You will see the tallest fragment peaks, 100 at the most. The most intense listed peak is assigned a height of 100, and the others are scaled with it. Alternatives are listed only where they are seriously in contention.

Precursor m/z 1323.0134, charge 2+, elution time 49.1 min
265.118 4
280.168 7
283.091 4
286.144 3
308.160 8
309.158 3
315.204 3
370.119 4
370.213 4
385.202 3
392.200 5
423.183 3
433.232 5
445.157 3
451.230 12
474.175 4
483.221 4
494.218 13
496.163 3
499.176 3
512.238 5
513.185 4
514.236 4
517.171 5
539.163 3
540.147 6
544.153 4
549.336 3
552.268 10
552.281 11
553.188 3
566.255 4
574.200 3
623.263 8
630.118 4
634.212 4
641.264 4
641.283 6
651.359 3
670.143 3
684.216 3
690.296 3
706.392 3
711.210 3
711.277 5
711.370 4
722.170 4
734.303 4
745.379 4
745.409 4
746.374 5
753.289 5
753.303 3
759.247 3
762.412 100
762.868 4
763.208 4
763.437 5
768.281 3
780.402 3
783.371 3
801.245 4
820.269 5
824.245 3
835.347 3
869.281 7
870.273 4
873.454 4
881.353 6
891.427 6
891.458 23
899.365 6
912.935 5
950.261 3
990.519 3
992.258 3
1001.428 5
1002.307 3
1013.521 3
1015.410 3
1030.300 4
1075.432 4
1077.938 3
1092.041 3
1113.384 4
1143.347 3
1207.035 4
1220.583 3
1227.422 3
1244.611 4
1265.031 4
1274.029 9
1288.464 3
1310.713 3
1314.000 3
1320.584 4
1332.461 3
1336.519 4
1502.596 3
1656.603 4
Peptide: EPVADEEEEDS[Phospho]DDDVEPITEFR (90%)
Modifications: phosphorylation on S11 | Formula: C106H158N25O52P | Precursor mass error: -3.9 ppm | Bond coverage: 10 of 21 | Source protein: Methylosome subunit pICln (CLNS1A, P54105) | Location: 92-113 | Protein's organism: Homo sapiens | Neutral mass: 2644.012 Da | Stretches of unproven order: E1-D5, E9-D10, S11-D12, P17-I18, E20-R22
Explained peaks: b3-H2O+ (308.16) | int ADEE (445.16) | y3+ (451.23) | b5-H2O+ (494.22) | b5+ (512.24) | y4+ (552.28) | b6-H2O+ (623.26) | b6+ (641.28) | y6-NH3+ (745.38) | y6+ (762.41) | y7-H2O+ (873.45) | b8-H2O+ (881.35) | y7+ (891.46) | b8+ (899.37) | y8+ (990.52) | y10+ (1220.58) | prec-H3PO4++ (1274.03) | prec-H2O++ (1314.00) | y12+ (1502.60) | b15-H3PO4+ (1656.60)

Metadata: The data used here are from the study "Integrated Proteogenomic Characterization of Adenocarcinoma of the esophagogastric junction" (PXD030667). This sample is of Homo sapiens origin. Protease: trypsin. Spectra from autoflex.